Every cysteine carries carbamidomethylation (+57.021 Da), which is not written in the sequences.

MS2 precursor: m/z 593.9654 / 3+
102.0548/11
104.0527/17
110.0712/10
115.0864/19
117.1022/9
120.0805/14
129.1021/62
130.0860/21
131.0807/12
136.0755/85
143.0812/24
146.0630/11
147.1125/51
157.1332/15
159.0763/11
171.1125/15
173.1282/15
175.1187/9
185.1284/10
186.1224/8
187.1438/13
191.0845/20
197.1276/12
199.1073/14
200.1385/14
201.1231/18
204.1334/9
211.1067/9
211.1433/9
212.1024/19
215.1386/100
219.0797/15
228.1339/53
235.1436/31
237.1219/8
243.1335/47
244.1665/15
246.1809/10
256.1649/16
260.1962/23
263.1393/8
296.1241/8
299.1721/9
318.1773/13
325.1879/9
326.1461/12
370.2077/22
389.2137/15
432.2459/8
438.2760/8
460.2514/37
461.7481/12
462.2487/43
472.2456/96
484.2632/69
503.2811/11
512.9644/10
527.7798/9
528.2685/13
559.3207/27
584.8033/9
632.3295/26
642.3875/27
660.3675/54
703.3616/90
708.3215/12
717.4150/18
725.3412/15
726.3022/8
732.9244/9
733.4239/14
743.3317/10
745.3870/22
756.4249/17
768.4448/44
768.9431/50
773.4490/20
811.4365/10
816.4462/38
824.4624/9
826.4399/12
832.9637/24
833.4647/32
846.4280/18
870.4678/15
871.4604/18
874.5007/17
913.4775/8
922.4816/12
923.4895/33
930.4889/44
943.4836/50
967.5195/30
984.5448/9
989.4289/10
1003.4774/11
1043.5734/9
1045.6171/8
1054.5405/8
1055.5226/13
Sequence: VQGNDGATYTLTVAANGK (0.99)
PTMs: none
Theoretical neutral mass: 1778.8799 Da
Precursor error: -3.1 ppm
Explained intensity: 24%
Backbone bonds with an ion: 11 of 17
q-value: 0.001
Measured neutral mass: 1778.874 Da
Stretches of unproven order: V1-Q2, G3-T8
Assignments: 147.1125 -> y(1), 204.1334 -> y(2), 318.1773 -> y(3), 389.2137 -> y(4), 460.2514 -> y(5), 559.3207 -> y(6), 660.3675 -> y(7), 773.4490 -> y(8), 874.5007 -> y(9), 228.1339 -> b(2), 743.3317 -> b(8), 129.1021 -> y(1)-H2O, 130.0860 -> y(1)-NH3, 186.1224 -> y(2)-H2O, 756.4249 -> y(8)-NH3, 211.1067 -> b(2)-NH3, 726.3022 -> b(8)-NH3, 989.4289 -> b(10)-H2O, 200.1385 -> a(2), 136.0755 -> Imm-Y

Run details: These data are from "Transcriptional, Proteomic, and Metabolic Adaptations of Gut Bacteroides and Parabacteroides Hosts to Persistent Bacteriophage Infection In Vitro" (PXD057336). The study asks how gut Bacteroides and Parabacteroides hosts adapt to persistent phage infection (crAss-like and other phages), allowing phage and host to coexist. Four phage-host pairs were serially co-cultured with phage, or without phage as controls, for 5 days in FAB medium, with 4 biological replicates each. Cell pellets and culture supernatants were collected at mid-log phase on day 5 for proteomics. Proteolysis was carried out with trypsin. The peptide ions were fragmented by HCD; the mass spectrometer was Orbitrap Exploris 480.